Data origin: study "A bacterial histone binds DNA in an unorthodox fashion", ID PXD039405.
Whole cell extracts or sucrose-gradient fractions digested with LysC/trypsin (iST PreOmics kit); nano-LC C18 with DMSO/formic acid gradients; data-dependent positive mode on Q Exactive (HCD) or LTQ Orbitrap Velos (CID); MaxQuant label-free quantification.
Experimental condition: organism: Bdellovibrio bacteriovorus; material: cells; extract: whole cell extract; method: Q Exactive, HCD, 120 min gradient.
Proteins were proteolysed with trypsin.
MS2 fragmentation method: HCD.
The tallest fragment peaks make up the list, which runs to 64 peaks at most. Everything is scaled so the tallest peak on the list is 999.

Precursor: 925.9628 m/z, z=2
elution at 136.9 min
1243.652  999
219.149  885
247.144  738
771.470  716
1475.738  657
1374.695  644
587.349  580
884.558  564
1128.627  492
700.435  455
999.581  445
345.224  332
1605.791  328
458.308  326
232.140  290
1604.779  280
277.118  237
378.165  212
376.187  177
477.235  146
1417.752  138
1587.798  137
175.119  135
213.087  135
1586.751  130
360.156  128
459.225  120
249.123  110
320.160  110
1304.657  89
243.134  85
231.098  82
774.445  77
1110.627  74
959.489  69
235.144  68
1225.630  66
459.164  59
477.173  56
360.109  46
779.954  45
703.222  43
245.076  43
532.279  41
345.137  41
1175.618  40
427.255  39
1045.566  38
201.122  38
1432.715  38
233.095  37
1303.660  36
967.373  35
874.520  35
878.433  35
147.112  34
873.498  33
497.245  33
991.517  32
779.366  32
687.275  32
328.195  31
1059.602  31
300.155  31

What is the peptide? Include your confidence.
1. VFETMDEDLAIEILGR, confident, 99%

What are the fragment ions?
mz,ion
175.119,y1
213.087,int(ET-18)
219.149,a2
231.098,int(ET)
232.140,y2
233.095,int(TM)
243.134,int(IE)
245.076,int(DE)
247.144,b2
249.123,int(FE-28)
277.118,int(FE)
300.155,int(DLA)
328.195,y3-17
345.224,y3
360.156,int(FET-18)
376.187,b3
378.165,int(FET)
427.255,int(LAIE)
458.308,y4
459.225,b4-18
477.235,b4
587.349,y5
700.435,y6
771.470,y7
884.558,y8
967.373,b8
999.581,y9
1128.627,y10
1225.630,y11-18
1243.652,y11
1374.695,y12
1475.738,y13
1604.779,y14
1605.791,y14 13C

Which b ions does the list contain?
b2, b3, b4 and b8.

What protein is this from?
Magnesium transporter MgtE intracellular domain-containing protein (AZI85_00270, A0A150WVA7, Bdellovibrio bacteriovorus), residues 218 to 233; number of other genes with the same peptide: 2.